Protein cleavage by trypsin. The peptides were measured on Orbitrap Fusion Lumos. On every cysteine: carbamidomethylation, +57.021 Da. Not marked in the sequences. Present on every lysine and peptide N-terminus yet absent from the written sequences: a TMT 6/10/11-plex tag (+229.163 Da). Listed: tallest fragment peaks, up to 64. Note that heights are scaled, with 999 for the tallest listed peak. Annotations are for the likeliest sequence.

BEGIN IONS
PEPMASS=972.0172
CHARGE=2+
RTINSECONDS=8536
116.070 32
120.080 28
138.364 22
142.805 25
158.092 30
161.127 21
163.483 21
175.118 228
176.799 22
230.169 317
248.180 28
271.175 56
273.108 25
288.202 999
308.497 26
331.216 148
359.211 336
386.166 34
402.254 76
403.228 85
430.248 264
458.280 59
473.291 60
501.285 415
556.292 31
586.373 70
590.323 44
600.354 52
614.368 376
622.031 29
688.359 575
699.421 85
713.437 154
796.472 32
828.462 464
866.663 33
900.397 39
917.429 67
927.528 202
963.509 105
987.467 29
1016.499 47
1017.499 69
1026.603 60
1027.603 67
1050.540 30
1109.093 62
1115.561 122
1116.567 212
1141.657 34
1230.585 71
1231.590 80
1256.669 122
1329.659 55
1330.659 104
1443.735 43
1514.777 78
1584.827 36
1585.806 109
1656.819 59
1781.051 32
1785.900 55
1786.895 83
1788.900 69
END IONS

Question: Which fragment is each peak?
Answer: 175.118: y1+ +R, 288.202: y2+ +L, 403.228: y3+ +D, 688.359: y6+ +GVE, 917.429: y8+ +ND, 1016.499: y9+ +V, 1115.561: y10+ +V, 1230.585: y11+ +D, 1329.659: y12+ +V, 1584.827: y15+ +AAL, 359.211: b1+ +E, 430.248: b2+ +A, 501.285: b3+ +A, 614.368: b4+ +L, 713.437: b5+ +V, 828.462: b6+ +D, 927.528: b7+ +V, 1026.603: b8+ +V, 158.092: y1-NH3+, 271.175: y2-NH3+, 900.397: y8-NH3+, 331.216: a1+, 402.254: a2+, 473.291: a3+, 586.373: a4+, 963.509: p-NH3++, 386.166: int. VNDG, 230.169: tag ion, 1027.603: b8+ isotope, 1231.590: y11+ isotope

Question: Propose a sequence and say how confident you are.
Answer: EAALVDVVNDGVEDLR
How sure: 0.99

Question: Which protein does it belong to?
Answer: glutathione transferase (GSTP1, A0ABI7Z468), residues 314 to 329.

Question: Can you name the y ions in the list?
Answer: y1, y2, y3, y6, y8, y9, y10, y11, y12 and y15.

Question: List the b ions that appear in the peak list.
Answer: b1, b2, b3, b4, b5, b6, b7 and b8.